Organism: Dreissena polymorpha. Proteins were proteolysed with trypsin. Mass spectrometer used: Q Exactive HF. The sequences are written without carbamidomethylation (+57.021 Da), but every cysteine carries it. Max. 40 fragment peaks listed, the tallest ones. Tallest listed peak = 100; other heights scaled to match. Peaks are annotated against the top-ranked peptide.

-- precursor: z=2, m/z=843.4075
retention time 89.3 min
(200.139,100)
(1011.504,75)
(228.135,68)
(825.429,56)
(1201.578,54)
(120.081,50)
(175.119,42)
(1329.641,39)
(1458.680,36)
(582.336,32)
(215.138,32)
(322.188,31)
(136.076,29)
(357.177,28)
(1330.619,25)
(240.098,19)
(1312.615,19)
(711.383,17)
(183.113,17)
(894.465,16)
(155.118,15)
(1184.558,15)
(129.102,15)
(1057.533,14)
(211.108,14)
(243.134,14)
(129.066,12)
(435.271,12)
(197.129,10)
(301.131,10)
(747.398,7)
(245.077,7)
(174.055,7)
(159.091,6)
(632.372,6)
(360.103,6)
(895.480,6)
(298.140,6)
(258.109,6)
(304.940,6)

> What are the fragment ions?
120.081	imm. F
159.091	imm. W
175.119	y1
200.139	a2
211.108	b2-NH3
215.138	internal-LE-CO
228.135	b2
240.098	internal-EQ-H2O
243.134	internal-LE
258.109	internal-EQ
301.131	internal-WN
322.188	y2
357.177	b3
435.271	y3
582.336	y4
711.383	y5
825.429	y6
1011.504	y7
1184.558	y8-NH3
1201.578	y8
1312.615	y9-NH3
1329.641	y9
1458.680	y10

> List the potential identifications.
NLEQW[Trp->Kynurenin]WNEFIFR, probability 90%

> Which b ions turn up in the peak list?
b2 and b3.

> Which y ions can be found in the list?
y1, y2, y3, y4, y5, y6, y7, y8, y9 and y10.

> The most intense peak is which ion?
Ion a2 is the peak at m/z 200.139: the first 2 residues (NL), charge 1+, minus CO.